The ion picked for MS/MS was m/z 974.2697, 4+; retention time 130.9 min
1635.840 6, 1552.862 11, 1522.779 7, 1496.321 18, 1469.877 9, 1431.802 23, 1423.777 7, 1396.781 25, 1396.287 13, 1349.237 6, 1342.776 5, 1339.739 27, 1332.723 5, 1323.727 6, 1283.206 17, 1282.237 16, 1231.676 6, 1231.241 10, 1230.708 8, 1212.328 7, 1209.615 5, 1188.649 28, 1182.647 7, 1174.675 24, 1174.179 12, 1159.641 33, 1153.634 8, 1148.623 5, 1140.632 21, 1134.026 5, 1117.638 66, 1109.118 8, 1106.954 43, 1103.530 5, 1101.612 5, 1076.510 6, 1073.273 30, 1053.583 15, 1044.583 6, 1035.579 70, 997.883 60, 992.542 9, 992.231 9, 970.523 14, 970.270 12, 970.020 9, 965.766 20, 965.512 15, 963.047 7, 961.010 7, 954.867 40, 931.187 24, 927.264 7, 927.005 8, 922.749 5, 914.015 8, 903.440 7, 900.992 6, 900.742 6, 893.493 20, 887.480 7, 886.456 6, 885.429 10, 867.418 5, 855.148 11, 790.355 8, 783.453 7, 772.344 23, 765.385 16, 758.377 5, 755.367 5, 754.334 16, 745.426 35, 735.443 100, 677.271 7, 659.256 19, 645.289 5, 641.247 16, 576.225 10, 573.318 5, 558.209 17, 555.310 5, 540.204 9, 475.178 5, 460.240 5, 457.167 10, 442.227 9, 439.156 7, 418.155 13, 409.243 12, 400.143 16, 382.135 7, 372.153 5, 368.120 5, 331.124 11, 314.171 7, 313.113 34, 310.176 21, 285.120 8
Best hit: DGSASGTTLLEALDCILPPTRPTDKPLRLPLQDVYK (confidence 99%)
PTMs: none
Formula: C172H285N45O55S
Precursor error: -2.9 ppm
Explained intensity: 73%
Bond coverage: 18 of 35
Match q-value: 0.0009
Assigned peaks:
310.176,y2
409.243,y3
1469.877,y12
735.443,y12++
1117.638,y19++
745.426,y19+++
1174.179,y20++
1230.708,y21++
1282.237,y22++
855.148,y22+++
1339.739,y23++
893.493,y23+++
1396.287,y24++
931.187,y24+++
1431.802,y25++
954.867,y25+++
1496.321,y26++
997.883,y26+++
1552.862,y27++
1035.579,y27+++
1073.273,y28+++
1106.954,y29+++
1140.632,y30+++
1159.641,y31+++
1188.649,y32+++
1212.328,y33+++
331.124,b4
418.155,b5
475.178,b6
576.225,b7
677.271,b8
790.355,b9
903.440,b10
1103.530,b12
1109.118,y19-NH3++
313.113,b4-H2O
400.143,b5-H2O
457.167,b6-H2O
558.209,b7-H2O
659.256,b8-H2O
772.344,b9-H2O
885.429,b10-H2O
970.020,prec-NH3++++
314.171,int LEA
442.227,int PTDK
970.270,prec-NH3++++ 13C
970.523,prec-NH3++++ 13C2
1174.675,y20++ 13C
1396.781,y24++ 13C

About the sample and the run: Taxonomy: Cricetulus griseus. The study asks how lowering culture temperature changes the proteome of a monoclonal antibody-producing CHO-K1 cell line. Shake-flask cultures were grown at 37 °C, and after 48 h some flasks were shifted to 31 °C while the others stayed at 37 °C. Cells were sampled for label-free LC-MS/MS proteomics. Sample details: strain: CHO-K1 (monoclonal antibody producing); material: cells; medium: SFM-II; treatment: 37 °C (no shift). The sample was digested using trypsin. Recorded with HCD fragmentation (instrument: Orbitrap Eclipse).